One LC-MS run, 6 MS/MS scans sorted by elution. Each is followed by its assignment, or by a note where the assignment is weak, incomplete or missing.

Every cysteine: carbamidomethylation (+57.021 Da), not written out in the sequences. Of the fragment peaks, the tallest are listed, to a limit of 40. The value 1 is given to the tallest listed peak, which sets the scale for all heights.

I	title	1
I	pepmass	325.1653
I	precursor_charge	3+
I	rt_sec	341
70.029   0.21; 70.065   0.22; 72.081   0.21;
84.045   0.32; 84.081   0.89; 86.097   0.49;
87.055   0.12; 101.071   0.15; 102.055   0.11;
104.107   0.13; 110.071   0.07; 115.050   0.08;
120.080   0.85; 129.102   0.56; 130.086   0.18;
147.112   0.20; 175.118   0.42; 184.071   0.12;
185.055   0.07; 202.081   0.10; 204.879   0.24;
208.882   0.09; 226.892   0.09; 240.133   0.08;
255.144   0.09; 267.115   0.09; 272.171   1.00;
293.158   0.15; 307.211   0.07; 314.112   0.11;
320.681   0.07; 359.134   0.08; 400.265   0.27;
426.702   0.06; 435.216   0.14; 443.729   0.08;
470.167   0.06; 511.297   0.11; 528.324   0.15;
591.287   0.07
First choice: SNN[-17.0265]FQKPR (65%); alternatively SN[-17.0265]NFQKPR (5%)
The fragments leave the site open.
Annotation, taking the likeliest candidate: {"70.065": "immonium P", "84.045": "immonium Q-NH3", "84.081": "immonium K-NH3", "87.055": "immonium N", "101.071": "immonium Q", "120.080": "immonium F", "175.118": "y1", "184.071": "b2-H2O", "185.055": "b2-NH3", "202.081": "b2", "255.144": "y2-NH3", "272.171": "y2", "359.134": "NN[-17.0265]F internal", "400.265": "y3", "435.216": "y7-NH3^2", "443.729": "y7^2", "511.297": "y4-NH3", "528.324": "y4"}

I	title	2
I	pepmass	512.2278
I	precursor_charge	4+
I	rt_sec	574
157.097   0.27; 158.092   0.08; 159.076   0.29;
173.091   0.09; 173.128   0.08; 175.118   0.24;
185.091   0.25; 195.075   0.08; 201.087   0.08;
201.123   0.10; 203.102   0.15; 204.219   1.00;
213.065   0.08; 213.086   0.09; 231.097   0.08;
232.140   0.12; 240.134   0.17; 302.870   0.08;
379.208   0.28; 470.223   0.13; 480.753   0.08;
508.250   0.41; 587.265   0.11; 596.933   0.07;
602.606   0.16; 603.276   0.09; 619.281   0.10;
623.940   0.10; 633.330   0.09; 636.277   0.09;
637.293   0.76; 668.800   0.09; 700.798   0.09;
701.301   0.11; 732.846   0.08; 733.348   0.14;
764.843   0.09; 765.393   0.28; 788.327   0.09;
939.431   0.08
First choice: SAETEKEM[+15.9949]ANMK[+43.0058]EEFGR (80%)
Annotation: {"158.092": "y1-NH3", "159.076": "b2", "173.091": "AE-CO internal", "175.118": "y1", "201.087": "AE internal", "203.102": "ET-CO internal", "213.086": "ET-H2O internal", "231.097": "ET internal", "232.140": "y2", "379.208": "y3", "470.223": "y7^2", "508.250": "y4", "619.281": "y5-H2O", "636.277": "y10^2", "637.293": "y5", "668.800": "y11-CH4SO^2", "700.798": "y11^2", "701.301": "y11^2+i", "732.846": "y12-CH4SO^2", "733.348": "y12-CH4SO^2+i", "764.843": "y12^2", "939.431": "y7"}

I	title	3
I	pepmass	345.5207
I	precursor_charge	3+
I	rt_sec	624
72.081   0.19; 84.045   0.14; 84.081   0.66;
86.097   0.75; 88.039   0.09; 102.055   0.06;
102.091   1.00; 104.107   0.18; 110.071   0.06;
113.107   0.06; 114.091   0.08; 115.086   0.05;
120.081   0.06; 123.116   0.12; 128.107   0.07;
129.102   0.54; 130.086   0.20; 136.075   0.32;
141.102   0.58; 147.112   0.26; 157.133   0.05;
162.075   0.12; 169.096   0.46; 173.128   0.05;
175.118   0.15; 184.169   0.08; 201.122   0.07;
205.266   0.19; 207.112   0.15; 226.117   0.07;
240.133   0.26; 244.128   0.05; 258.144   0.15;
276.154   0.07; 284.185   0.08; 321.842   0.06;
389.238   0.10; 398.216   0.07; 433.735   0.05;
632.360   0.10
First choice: [+26.0157]-AAAYDKLEK (80%)
Annotation: {"84.045": "immonium E-H2O", "84.081": "immonium K-NH3", "86.097": "immonium L/I", "88.039": "immonium D", "102.055": "immonium E", "129.102": "y1-H2O", "130.086": "y1-NH3", "136.075": "immonium Y", "141.102": "a2", "147.112": "y1", "169.096": "b2", "240.133": "b3", "244.128": "DK internal", "258.144": "y2-H2O", "276.154": "y2", "389.238": "y3", "398.216": "y6^2", "433.735": "y7^2", "632.360": "y5"}

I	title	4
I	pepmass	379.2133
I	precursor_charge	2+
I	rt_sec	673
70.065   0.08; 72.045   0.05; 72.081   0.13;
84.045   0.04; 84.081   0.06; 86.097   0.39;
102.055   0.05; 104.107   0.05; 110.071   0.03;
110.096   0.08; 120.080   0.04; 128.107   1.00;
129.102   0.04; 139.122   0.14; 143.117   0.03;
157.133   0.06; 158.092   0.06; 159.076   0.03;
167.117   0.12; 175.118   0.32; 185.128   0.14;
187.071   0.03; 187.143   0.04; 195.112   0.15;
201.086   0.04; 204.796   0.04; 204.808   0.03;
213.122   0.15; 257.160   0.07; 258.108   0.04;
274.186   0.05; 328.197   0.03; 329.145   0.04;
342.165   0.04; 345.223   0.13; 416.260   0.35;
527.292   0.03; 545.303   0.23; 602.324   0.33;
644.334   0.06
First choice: [+42.0106]-LGEAAVR (90%)
Modifications: acetylation on the N-terminus
Order not fixed by the main ion series: none
Annotation: {"72.081": "immonium V", "84.045": "immonium E-H2O", "86.097": "immonium L/I", "102.055": "immonium E", "128.107": "a1", "158.092": "y1-NH3", "159.076": "GE-CO internal", "175.118": "y1", "185.128": "a2", "187.071": "GE internal", "195.112": "b2-H2O", "201.086": "EA internal", "213.122": "b2", "257.160": "y2-NH3", "258.108": "GEA internal", "274.186": "y2", "328.197": "y3-NH3", "329.145": "GEAA internal", "342.165": "b3", "345.223": "y3", "416.260": "y4", "527.292": "y5-H2O", "545.303": "y5", "602.324": "y6"}

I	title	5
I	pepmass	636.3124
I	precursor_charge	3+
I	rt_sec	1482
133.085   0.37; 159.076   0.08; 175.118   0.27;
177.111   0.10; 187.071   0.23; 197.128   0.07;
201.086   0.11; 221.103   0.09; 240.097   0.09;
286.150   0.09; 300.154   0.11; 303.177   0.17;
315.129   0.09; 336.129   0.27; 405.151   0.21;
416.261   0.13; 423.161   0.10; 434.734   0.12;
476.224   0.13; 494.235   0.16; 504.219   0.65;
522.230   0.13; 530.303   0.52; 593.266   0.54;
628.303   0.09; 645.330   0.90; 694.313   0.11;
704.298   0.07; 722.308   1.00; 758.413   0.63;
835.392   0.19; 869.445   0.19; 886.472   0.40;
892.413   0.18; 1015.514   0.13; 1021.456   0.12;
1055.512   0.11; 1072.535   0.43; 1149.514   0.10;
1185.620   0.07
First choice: [+26.0157]-HADSAAELAEQIDNLQR (60%)
Annotation: {"159.076": "SA internal", "175.118": "y1", "187.071": "AD internal", "201.086": "AE internal", "286.150": "y2-NH3", "303.177": "y2", "416.261": "y3", "434.734": "y7-H2O^2", "530.303": "y4", "628.303": "y5-NH3", "645.330": "y5", "758.413": "y6", "869.445": "y7-NH3", "886.472": "y7", "892.413": "b9", "1015.514": "y8", "1021.456": "b10", "1149.514": "b11"}

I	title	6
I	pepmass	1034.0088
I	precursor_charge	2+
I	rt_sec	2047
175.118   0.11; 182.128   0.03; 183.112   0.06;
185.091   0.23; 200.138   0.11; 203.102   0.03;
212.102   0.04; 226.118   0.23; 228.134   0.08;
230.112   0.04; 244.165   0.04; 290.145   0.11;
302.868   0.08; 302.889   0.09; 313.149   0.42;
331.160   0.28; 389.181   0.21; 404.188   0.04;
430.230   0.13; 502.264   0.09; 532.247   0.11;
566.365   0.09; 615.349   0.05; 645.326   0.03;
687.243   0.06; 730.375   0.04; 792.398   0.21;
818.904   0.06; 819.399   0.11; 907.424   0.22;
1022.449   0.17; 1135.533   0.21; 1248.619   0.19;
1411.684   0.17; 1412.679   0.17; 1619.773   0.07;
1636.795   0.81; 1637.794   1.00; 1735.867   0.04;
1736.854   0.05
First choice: TTQVPQYILDDFIQNDR isolated at M+1 (90%)
Modifications: none
Order not fixed by the main ion series: P5-Q6
Annotation: {"175.118": "y1", "185.091": "b2-H2O", "200.138": "QV-CO internal", "203.102": "b2", "212.102": "TQ-H2O internal", "226.118": "PQ internal", "228.134": "QV internal", "230.112": "TQ internal", "290.145": "y2", "313.149": "b3-H2O", "331.160": "b3", "389.181": "PQY internal", "404.188": "y3", "430.230": "b4", "502.264": "PQYI internal", "532.247": "y4", "615.349": "PQYIL internal", "645.326": "y5", "730.375": "PQYILD internal", "792.398": "y6", "818.904": "y13^2", "819.399": "y13^2+i", "907.424": "y7", "1022.449": "y8", "1135.533": "y9", "1248.619": "y10", "1411.684": "y11", "1412.679": "y11+i", "1619.773": "y13-NH3", "1636.795": "y13", "1637.794": "y13+i", "1735.867": "y14"}

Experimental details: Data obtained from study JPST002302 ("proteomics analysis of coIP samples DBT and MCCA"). This one is from Mus musculus. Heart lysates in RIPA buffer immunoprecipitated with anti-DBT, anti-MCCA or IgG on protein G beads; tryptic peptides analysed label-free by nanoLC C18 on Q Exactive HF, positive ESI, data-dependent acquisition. Sample conditions: genotype: wild type; treatment: anti-MCCA antibody pull-down. Enzymatic digestion was performed using trypsin. Frag. method: HCD.